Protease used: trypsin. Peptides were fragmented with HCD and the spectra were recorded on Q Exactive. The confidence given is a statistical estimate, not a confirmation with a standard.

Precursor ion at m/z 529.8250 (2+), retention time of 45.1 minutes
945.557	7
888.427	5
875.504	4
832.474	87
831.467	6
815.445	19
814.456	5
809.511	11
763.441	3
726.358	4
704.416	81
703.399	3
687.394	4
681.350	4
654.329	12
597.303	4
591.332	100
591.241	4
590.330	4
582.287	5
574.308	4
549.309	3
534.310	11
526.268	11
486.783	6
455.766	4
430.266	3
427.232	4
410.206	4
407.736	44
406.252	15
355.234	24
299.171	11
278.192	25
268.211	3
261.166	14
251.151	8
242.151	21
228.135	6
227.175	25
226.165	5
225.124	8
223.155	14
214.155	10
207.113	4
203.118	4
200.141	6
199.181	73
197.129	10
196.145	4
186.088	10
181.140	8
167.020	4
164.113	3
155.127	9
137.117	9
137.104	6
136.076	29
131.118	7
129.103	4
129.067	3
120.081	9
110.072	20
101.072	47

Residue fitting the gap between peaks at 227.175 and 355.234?
The spacing comes out at 128.059. That corresponds to glutamine (Q), residue mass 128.059.

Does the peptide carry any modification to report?
Yes. On the peptide: a heavy SILAC label on R9.

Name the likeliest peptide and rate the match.
LLQLGQQPR(+6.02) - 0.99

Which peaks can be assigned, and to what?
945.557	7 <y8>
888.427	5 <?>
875.504	4 <?>
832.474	87 <y7>
831.467	6 <?>
815.445	19 <y7-NH3>
814.456	5 <?>
809.511	11 <?>
763.441	3 <b7-H2O>
726.358	4 <?>
704.416	81 <y6>
703.399	3 <?>
687.394	4 <y6-NH3>
681.350	4 <?>
654.329	12 <?>
597.303	4 <?>
591.332	100 <y5>
591.241	4 <?>
590.330	4 <?>
582.287	5 <?>
574.308	4 <y5-NH3>
549.309	3 <?>
534.310	11 <y4>
526.268	11 <?>
486.783	6 <?>
455.766	4 <?>
430.266	3 <?>
427.232	4 <int QLGQ>
410.206	4 <?>
407.736	44 <?>
406.252	15 <y3>
355.234	24 <b3>
299.171	11 <int QLG>
278.192	25 <y2>
268.211	3 <?>
261.166	14 <y2-NH3>
251.151	8 <?>
242.151	21 <int LQ>
228.135	6 <?>
227.175	25 <b2>
226.165	5 <?>
225.124	8 <?>
223.155	14 <?>
214.155	10 <int LQ-CO>
207.113	4 <?>
203.118	4 <?>
200.141	6 <?>
199.181	73 <a2>
197.129	10 <?>
196.145	4 <?>
186.088	10 <int GQ>
181.140	8 <y1>
167.020	4 <?>
164.113	3 <y1-NH3>
155.127	9 <?>
137.117	9 <?>
137.104	6 <?>
136.076	29 <?>
131.118	7 <?>
129.103	4 <?>
129.067	3 <?>
120.081	9 <?>
110.072	20 <?>
101.072	47 <Imm-Q>

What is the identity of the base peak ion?
For m/z 591.332, the assignment is y5: the last 5 residues (GQQPR), charge 1+.